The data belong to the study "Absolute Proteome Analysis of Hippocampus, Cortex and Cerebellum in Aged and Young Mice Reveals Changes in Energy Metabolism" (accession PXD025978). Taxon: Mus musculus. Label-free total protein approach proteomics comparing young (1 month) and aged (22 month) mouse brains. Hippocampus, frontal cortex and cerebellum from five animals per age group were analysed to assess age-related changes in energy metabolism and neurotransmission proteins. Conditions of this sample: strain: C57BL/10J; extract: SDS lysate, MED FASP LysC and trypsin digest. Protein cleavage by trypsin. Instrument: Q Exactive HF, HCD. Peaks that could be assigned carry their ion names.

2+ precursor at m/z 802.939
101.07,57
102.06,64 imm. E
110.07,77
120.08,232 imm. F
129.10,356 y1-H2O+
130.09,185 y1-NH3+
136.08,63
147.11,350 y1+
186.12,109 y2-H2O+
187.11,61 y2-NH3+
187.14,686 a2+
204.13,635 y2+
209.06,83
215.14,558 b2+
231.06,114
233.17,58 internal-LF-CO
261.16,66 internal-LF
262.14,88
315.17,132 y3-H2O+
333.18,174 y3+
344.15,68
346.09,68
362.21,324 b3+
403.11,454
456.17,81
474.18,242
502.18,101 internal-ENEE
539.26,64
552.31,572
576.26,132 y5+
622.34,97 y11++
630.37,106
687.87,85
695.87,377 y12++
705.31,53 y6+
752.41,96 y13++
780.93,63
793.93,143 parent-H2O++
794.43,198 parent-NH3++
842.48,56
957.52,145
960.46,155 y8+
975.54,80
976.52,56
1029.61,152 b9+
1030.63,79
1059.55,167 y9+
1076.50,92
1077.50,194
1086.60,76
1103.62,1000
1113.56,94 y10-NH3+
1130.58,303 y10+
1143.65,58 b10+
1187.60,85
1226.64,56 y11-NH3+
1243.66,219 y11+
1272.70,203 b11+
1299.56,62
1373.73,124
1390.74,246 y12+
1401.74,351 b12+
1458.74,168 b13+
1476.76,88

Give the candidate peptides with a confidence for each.
1. TLFLAVRVENEEGK - confident

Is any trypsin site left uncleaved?
The enzyme failed to cut after R7, giving a count of 1.